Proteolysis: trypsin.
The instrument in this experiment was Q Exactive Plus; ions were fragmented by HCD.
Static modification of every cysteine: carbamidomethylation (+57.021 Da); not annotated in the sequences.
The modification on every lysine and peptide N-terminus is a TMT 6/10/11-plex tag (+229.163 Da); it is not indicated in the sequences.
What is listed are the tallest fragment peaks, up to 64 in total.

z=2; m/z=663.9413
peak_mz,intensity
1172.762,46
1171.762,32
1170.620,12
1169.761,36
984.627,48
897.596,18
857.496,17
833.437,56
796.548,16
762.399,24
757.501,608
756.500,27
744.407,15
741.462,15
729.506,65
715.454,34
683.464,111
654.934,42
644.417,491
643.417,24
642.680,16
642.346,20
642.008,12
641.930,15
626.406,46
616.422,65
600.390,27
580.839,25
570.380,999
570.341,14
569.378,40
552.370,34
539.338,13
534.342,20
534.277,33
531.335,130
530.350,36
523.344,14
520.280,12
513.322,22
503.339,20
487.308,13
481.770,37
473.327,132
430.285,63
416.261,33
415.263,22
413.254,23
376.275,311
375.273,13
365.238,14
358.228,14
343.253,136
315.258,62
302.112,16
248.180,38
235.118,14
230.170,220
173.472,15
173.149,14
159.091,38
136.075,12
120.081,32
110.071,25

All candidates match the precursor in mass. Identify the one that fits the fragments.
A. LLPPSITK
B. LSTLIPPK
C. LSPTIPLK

Option B.

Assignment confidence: 99%
Explained peaks: [(230.170, "cleaved tag"), (315.258, "a1"), (343.253, "b1"), (376.275, "y1"), (430.285, "b2"), (473.327, "y2"), (503.339, "a3"), (513.322, "b3-H2O"), (531.335, "b3"), (552.370, "y3-H2O"), (570.380, "y3"), (616.422, "a4"), (626.406, "b4-H2O"), (644.417, "b4"), (654.934, "p-H2O(2+)"), (683.464, "y4"), (729.506, "a5"), (757.501, "b5"), (796.548, "y5"), (897.596, "y6"), (984.627, "y7")]